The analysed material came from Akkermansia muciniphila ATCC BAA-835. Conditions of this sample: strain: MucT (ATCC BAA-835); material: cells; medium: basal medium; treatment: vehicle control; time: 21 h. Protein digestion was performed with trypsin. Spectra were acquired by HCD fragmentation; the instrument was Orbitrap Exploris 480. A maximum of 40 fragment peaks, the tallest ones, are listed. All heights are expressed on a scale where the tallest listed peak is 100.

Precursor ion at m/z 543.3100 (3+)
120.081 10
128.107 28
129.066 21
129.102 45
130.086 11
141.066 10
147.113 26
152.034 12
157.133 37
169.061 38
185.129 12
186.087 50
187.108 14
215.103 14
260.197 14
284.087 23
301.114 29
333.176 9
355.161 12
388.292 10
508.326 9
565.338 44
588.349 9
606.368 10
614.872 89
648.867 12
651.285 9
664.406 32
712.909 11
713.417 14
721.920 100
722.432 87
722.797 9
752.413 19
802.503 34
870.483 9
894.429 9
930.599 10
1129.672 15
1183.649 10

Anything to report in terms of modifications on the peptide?
No, none to report.

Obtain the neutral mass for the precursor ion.
Evaluating 3 × (m/z − 1.00728) gives 1626.908 Da.

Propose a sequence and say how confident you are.
GQDVVNSIVRGDKIK
Probability correct: 99%

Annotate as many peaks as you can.
129.102: y1-H2O
130.086: y1-NH3
147.113: y1
169.061: b2-NH3
186.087: b2
187.108: DV-CO internal
215.103: DV internal
260.197: y2
284.087: b3-NH3
301.114: b3
388.292: y3
565.338: y10^2+
614.872: y11^2+
664.406: y12^2+
712.909: y13-H2O^2+
713.417: y13-H2O^2+ isotope
721.920: y13^2+
1129.672: y10

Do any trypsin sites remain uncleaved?
Yes: after R10 and K13 (2 in all).

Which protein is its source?
Peptidyl-prolyl cis-trans isomerase (Amuc_0949, B2UQP6), residues 151 to 165.

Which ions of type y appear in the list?
y1, y2, y3, y10, y11, y12 and y13.

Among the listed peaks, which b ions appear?
b2 and b3.